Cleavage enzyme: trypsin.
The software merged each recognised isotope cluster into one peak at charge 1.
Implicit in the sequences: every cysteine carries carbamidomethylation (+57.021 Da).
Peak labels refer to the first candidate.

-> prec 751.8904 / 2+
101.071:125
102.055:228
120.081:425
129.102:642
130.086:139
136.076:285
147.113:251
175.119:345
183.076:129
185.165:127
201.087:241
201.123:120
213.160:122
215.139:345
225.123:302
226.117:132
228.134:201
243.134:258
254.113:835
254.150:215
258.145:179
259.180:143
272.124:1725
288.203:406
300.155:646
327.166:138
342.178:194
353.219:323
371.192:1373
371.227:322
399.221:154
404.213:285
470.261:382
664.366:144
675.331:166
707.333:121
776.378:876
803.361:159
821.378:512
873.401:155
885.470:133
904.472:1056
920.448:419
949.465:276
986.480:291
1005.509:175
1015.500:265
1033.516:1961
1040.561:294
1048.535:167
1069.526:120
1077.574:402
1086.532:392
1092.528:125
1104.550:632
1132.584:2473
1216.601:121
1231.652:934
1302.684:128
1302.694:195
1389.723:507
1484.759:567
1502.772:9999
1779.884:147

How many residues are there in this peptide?
Peptide length = 13 residues.

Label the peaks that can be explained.
102.055: imm(E); 175.119: y1; 183.076: b2-H2O; 201.087: b2; 215.139: int. EL-CO; 225.123: int. EL-H2O; 243.134: int. EL; 254.113: b3-H2O; 258.145: int. EK; 272.124: b3; 288.203: y2; 371.192: b4; 399.221: int. AVVE; 470.261: b5; 675.331: y5; 776.378: y6; 904.472: y7; 1015.500: y8-H2O; 1033.516: y8; 1086.532: b10; 1132.584: y9; 1231.652: y10; 1302.694: y11; 1389.723: y12; 1502.772: parent

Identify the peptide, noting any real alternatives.
[Acetyl]-ASAVVEKTEEELR 99%

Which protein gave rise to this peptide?
Uncharacterized protein LOC107768853 (LOC107768853, A0AC58TC35, Nicotiana tabacum), residues 2 to 14.

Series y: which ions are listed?
y1, y2, y5, y6, y7, y8, y9, y10, y11 and y12.

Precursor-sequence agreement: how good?
Calculated m/z: 751.8885; error: +2.6 ppm.